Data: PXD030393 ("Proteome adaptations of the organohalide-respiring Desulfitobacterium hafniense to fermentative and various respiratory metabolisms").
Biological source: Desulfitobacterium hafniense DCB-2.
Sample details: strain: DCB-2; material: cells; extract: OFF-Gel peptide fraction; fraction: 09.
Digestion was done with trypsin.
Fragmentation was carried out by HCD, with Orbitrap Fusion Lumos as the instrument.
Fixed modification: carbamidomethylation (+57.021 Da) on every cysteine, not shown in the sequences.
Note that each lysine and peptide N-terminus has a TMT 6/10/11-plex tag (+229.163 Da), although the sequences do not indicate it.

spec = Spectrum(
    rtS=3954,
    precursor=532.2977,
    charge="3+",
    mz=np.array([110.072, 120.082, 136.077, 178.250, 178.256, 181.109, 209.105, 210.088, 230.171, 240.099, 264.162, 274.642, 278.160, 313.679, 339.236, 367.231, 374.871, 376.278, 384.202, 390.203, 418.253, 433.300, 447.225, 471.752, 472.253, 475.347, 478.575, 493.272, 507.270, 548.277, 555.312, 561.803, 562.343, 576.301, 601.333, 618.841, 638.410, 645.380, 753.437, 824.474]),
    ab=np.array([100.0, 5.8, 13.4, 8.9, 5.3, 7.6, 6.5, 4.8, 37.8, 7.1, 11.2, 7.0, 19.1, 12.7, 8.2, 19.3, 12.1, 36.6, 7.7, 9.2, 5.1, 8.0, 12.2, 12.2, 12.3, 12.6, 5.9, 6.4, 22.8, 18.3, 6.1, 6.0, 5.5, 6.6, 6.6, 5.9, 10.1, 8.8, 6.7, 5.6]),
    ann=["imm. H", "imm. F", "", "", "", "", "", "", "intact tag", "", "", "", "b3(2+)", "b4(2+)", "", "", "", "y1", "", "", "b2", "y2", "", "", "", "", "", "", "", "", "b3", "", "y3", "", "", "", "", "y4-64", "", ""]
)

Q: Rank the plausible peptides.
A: STHAFLM(ox)EGK (99%)